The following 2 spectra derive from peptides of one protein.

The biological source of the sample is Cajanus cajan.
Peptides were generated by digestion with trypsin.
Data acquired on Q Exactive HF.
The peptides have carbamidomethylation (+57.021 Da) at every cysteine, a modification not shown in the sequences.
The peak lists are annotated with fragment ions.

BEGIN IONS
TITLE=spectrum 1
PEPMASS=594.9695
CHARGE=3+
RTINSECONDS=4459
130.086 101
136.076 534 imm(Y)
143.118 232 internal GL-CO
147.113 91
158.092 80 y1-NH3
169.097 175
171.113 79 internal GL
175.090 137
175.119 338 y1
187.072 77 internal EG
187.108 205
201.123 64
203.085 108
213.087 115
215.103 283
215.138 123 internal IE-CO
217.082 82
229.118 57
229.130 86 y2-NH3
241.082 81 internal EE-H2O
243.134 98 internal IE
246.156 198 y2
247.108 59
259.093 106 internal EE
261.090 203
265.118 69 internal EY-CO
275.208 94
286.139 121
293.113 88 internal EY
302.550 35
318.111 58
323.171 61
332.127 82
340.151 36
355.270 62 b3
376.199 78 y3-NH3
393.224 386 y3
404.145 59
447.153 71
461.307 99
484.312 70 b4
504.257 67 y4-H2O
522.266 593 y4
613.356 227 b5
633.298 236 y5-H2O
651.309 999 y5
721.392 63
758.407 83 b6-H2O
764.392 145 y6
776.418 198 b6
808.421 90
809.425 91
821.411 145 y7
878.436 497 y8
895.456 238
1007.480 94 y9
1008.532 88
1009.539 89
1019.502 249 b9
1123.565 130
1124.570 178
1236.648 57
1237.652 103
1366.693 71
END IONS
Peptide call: KLIEEYEGGLEEFAR
ID confidence: near certain, 99%

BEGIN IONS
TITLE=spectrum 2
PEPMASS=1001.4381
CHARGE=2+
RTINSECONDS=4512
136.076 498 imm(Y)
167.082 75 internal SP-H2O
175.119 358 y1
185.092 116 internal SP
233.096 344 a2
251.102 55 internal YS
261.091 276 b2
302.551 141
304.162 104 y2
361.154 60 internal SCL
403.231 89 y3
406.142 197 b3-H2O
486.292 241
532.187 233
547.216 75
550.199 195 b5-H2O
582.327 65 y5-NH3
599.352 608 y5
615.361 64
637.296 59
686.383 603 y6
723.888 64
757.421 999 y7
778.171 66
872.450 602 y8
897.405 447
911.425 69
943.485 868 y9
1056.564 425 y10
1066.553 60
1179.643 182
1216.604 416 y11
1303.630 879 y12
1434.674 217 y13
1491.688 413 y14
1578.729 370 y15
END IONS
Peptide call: EMYSGMSCLADASPVVER
ID confidence: near certain, 99%

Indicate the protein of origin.
1,4-alpha-glucan-branching enzyme 1, chloroplastic/amyloplastic (KK1_030562, A0A151RZ06).

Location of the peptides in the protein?
KLIEEYEGGLEEFAR (52-66), EMYSGMSCLADASPVVER (498-515).

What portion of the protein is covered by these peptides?
Residue count: 33 covered of 801 total (4%).